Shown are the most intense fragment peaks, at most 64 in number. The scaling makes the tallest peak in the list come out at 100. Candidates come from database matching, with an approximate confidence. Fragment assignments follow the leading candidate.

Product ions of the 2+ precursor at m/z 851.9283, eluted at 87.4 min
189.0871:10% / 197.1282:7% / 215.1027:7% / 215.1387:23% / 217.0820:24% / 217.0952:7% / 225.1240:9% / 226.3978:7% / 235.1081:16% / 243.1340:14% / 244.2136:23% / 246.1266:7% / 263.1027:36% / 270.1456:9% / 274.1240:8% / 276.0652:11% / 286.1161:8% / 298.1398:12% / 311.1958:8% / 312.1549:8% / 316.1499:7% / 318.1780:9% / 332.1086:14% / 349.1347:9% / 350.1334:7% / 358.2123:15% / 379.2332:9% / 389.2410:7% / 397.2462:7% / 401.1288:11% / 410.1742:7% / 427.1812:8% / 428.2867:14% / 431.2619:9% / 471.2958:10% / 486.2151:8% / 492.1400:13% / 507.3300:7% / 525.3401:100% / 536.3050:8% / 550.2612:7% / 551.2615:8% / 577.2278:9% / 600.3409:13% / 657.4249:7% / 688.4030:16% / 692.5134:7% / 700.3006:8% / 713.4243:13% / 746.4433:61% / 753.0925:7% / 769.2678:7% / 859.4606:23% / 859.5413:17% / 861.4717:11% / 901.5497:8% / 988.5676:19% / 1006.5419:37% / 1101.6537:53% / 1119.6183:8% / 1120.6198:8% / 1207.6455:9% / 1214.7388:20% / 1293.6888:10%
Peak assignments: a2 235.1081; b2 263.1027; DFS internal 350.1334; PPAL internal 379.2332; b3 410.1742; y4 428.2867; y5 525.3401; y6 688.4030; y8 859.4606; y9 1006.5419; y10 1119.6183; y10 iso1 1120.6198; y12 1293.6888
Peptide: FDFSSLFGNYPPALK
Confidence in the match: 99%
Elemental formula: C83H115N17O22
Calculated mass: 1701.8403 Da
Mass error: +1.0 ppm
Share of listed intensity explained: 32%
Cleavages seen: 8 of 14
Protein's organism: Entamoeba histolytica

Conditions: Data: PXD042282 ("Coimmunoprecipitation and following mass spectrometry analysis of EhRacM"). Material from Entamoeba histolytica HM-1:IMSS was analysed. The sample: strain: HM-1:IMSS; material: trophozoites; genotype: HA-EhRacM overexpression; treatment: DSP crosslinking; medium: BIS medium; extract: anti-HA co-immunoprecipitation eluate. The sample was digested using trypsin. Instrument used: Orbitrap Fusion Lumos.